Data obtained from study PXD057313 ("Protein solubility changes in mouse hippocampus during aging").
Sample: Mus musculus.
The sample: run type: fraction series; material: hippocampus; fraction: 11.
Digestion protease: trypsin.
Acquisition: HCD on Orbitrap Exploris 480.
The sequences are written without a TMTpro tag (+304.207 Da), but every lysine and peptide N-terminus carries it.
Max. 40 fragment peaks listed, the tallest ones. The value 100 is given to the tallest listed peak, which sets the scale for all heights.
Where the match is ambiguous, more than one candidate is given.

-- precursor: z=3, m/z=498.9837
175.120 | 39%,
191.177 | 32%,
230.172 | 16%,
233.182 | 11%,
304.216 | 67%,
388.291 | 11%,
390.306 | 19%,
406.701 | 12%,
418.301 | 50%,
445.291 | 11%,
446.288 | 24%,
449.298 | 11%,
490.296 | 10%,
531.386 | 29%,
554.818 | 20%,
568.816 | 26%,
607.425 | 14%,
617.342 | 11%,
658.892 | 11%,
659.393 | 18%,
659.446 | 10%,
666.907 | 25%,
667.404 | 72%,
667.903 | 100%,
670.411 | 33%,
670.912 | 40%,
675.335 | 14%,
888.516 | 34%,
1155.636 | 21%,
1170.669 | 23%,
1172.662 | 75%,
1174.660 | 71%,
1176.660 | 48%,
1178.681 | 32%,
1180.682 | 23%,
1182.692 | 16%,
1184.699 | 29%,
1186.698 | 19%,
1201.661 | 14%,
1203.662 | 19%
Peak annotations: {"175.120": "y1", "304.216": "y2^2", "390.306": "a1", "418.301": "b1", "531.386": "b2", "607.425": "y2", "659.446": "b3", "888.516": "b5"}
Peptide matches:
  ILQNDKR 0.90
Modifications: only the fixed ones
Monoisotopic mass: 1493.9175 Da
Cleavages seen: 5 of 6
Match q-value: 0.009
Protein: Transcription elongation regulator 1 (Tcerg1, Q8CGF7)
Position in protein: 1052-1058
Organism: Mus musculus